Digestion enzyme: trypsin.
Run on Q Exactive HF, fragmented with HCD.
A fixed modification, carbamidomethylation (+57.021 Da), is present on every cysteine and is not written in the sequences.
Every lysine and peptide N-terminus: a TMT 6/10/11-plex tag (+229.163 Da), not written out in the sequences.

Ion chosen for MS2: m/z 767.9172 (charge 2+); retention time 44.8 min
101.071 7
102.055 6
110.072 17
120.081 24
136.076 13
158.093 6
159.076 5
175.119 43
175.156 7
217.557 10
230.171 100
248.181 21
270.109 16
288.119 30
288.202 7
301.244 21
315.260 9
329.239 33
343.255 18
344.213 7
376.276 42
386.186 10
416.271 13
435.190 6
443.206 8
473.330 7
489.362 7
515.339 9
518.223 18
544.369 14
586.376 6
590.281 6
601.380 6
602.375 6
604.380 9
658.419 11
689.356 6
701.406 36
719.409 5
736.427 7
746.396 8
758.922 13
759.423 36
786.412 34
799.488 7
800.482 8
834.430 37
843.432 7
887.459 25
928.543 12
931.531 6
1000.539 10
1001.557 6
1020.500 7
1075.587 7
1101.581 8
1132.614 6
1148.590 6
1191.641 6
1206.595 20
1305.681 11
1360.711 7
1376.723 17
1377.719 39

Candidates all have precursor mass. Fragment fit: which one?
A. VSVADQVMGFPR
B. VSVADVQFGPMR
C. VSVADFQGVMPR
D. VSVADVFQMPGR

Option B: VSVADVQFGPMR.

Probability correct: 0.99
Fragment ions: {"tag ion": 230.171, "y1": 175.119, "y7": 834.430, "b5": 701.406, "b1": 329.239, "immonium F": 120.081, "a1": 301.244, "y11": 1206.595, "p-H2O(2+)": 758.922, "b2": 416.271, "b7": 928.543, "y3-NH3": 386.186, "b3": 515.339, "y4-NH3": 443.206, "b6": 800.482, "y9": 1020.500, "b11": 1360.711, "b8": 1075.587, "immonium Q": 101.071, "b4": 586.376, "y1-NH3": 158.093, "b9": 1132.614, "y5-NH3": 590.281}